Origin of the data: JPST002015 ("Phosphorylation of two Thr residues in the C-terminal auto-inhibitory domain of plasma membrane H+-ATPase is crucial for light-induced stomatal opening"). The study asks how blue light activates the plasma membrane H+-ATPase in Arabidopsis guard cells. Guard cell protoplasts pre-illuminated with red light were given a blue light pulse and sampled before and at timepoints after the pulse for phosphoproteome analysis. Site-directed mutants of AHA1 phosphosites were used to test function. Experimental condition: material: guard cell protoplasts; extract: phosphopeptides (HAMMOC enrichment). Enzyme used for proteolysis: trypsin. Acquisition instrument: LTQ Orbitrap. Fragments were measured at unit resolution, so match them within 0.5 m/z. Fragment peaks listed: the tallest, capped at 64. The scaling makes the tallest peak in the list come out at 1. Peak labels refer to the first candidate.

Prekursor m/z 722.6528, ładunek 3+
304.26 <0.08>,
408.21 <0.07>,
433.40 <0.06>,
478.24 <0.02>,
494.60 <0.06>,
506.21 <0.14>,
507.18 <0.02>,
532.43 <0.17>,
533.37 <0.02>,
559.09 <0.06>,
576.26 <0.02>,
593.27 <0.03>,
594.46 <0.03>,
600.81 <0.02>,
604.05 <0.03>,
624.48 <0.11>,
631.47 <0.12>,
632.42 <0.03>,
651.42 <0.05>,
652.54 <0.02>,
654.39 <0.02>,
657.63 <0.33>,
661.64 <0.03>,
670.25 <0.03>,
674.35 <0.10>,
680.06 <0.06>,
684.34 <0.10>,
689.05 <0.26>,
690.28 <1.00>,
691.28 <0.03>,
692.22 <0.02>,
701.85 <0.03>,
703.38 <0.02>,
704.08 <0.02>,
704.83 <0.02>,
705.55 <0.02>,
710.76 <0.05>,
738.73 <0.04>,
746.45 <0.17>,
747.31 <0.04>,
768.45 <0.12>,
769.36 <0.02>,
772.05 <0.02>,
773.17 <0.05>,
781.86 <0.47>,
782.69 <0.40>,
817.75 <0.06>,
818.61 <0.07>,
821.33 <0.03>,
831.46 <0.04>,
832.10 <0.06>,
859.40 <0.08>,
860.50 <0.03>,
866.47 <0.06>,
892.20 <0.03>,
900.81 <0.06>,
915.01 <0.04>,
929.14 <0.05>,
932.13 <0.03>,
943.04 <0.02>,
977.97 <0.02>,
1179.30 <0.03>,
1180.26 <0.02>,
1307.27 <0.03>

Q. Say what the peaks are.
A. parent-H3PO4+++ 690.28, y13++ 781.86, y11++ 689.05, y6 746.45, y4 532.43, b5-H3PO4 506.21, b13++ 768.45, y5 631.47, y10++ 624.48, y7 859.40, y2 304.26, b15-H3PO4++ 818.61, y3 433.40, y9++ 559.09, y15++ 915.01, y14++ 831.46, y6 M+1 747.31, b16++ 932.13, b6-H3PO4 593.27, y5 M+1 632.42, y7 M+1 860.50, b11++ 654.39, a5 576.26, b5-H3PO4 M+1 507.18, y4 M+1 533.37

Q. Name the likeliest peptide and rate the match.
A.
* LGS(ph)S(ph)VSVEMEKLDVVEER 98%

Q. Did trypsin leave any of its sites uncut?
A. The chain stayed uncut after K11, which makes 1.

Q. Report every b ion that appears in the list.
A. b11, b13 and b16.

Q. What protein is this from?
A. ABC transporter A family member 4 (ABCA4, Q9STT8), residues 582 to 599 (shared; other genes: 2).